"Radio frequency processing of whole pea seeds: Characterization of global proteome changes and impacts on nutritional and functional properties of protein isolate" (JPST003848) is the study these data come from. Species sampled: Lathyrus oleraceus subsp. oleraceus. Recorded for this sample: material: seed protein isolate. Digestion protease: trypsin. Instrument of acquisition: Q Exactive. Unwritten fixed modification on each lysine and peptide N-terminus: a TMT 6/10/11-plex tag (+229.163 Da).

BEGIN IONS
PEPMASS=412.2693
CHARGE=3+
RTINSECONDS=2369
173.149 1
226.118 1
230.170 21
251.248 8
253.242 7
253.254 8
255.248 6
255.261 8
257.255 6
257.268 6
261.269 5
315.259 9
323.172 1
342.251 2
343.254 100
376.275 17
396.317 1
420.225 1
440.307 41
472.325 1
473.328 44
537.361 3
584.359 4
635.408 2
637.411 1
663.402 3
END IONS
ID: LPPPQPK 0.98
Formula: C53[13C]8H101N11[15N]2O13; Calculated mass: 1233.7851 Da; Intensity explained: 79%; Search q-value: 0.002; Stretches of unproven order: P4-Q5
Peak assignments: 226.118 [internal PQ]; 230.170 [tag ion]; 315.259 [a1]; 323.172 [internal PPQ]; 343.254 [b1]; 376.275 [y1]; 420.225 [internal PPPQ]; 440.307 [b2]; 473.328 [y2]; 537.361 [b3]; 584.359 [y3-NH3]